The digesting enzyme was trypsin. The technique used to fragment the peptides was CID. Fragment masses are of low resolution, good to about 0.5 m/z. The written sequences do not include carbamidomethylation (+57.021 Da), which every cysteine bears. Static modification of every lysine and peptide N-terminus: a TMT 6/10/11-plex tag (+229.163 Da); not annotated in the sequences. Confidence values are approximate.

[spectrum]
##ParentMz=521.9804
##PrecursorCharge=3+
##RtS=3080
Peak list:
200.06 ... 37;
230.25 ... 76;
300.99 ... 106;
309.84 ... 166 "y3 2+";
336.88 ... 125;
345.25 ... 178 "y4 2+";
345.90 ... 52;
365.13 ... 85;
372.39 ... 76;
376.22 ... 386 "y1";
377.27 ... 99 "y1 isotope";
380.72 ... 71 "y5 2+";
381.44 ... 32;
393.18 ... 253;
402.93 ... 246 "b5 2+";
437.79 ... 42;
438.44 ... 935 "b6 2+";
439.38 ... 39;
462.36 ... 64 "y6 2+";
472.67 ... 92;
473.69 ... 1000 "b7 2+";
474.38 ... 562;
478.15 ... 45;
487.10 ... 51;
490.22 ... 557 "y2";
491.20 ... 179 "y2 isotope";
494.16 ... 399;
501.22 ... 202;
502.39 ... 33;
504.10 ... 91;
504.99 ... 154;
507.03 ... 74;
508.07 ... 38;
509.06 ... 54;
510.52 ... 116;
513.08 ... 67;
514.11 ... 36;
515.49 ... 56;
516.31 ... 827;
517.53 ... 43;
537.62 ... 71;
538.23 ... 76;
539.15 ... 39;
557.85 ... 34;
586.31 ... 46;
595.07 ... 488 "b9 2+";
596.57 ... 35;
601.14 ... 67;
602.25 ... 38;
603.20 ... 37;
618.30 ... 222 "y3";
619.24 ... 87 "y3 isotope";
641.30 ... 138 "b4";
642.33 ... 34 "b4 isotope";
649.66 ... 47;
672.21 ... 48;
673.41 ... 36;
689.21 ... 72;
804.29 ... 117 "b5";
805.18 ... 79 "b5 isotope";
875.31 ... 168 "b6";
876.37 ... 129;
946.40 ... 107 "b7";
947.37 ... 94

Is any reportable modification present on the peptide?
Modifications to report: none.

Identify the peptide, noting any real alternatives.
1. LANIYAAQNK: high, 99%

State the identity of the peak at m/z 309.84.
The ion y3 2+ accounts for m/z 309.84: the last 3 residues (QNK), charge 2+.

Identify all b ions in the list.
b4, b5, b6, b7 and b9.

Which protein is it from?
Tetratricopeptide repeat protein 19, mitochondrial (Ttc19, Q8CC21), residues 176 to 185.

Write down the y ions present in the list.
y1, y2, y3, y4, y5 and y6.